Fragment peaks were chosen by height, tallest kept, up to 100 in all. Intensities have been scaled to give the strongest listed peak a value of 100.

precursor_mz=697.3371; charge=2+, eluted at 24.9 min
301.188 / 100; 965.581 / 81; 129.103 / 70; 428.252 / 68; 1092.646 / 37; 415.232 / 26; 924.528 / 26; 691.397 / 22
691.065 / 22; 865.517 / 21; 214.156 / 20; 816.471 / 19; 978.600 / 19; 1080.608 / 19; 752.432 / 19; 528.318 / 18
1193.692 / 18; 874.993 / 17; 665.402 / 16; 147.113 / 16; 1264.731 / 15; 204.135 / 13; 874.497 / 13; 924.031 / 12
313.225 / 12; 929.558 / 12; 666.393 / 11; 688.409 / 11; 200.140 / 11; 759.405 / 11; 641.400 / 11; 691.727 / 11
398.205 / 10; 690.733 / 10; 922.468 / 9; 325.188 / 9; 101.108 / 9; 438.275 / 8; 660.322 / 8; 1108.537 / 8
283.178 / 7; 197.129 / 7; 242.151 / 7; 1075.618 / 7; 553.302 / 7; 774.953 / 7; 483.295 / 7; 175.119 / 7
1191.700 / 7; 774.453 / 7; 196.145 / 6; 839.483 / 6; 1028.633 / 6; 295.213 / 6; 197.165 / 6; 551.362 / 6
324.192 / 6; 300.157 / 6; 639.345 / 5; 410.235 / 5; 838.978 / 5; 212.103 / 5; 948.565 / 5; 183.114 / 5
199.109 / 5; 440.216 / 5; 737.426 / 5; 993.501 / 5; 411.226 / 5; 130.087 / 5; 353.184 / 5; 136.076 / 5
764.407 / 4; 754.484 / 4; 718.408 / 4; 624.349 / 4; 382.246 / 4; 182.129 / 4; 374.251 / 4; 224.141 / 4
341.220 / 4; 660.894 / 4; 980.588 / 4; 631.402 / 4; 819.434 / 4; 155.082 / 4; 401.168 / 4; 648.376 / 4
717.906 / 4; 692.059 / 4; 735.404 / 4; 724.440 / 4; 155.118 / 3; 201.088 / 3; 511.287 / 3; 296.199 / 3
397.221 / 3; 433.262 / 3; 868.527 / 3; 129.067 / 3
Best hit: DGLDAYVNGDVQK (prob. 90%)
Formula: C59H92N16O23 | Calculated monoisotopic mass: 1392.6521 Da | Mass error: +5.4 ppm | Bond coverage: 6 of 12 | Protein: Phosphate-specific transport system accessory protein PhoU (SAMN02745219_00663, A0A1M6CFH1) | Protein positions: 135-147
Peaks accounted for: y1-H2O = 129.103; y1 = 147.113; y7 = 759.405; y8 = 922.468; imm(K) = 101.108; y6 = 660.322; y10 = 1108.537; y9 = 993.501; y1-NH3 = 130.087; imm(Y) = 136.076; b4 = 401.168
Likely also present: QIVAELDKYVIGQKEAKR, 3+, precursor 696.73. Ions: y1 = 175.119; b2 = 242.151; b3 = 341.220; y3 = 374.251; y7 = 816.471; y8 = 929.558; y9 = 1028.633

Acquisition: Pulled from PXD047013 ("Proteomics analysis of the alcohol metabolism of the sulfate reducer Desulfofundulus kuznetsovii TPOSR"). Taxonomy: Desulfofundulus sp. TPOSR. Peptides were generated by digestion with trypsin. Precursors were fragmented using HCD; instrument: Orbitrap Exploris 480.